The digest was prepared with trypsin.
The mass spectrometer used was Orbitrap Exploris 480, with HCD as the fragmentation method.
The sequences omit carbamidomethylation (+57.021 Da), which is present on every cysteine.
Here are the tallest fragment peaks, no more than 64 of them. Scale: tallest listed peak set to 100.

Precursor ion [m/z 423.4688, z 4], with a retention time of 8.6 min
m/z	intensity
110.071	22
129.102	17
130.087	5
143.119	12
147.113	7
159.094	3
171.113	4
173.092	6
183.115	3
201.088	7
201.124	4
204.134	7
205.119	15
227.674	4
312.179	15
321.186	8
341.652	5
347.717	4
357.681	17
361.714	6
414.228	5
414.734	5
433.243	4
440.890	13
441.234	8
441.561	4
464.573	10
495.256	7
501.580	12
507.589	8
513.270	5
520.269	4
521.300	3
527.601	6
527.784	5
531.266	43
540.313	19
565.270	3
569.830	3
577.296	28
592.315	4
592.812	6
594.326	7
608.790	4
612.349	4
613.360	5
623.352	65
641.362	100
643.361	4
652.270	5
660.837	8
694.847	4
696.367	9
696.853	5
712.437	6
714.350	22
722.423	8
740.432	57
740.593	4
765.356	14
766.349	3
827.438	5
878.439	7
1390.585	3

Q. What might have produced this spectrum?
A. VAEAHENIIHGSGATGK - 99%

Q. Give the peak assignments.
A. 110.071 = immonium H | 129.102 = y1-H2O | 130.087 = y1-NH3 | 143.119 = a2 | 147.113 = y1 | 171.113 = b2 | 204.134 = y2 | 357.681 = y8++ | 414.228 = y9++ | 433.243 = y5 | 440.890 = y13+++ | 464.573 = y14+++ | 507.589 = y15+++ | 520.269 = y6 | 527.784 = y11++ | 531.266 = y16+++ | 577.296 = y7 | 592.315 = y12++ | 592.812 = y12++ 13C | 660.837 = y13++ | 714.350 = y8 | 827.438 = y9

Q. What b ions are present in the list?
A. b2.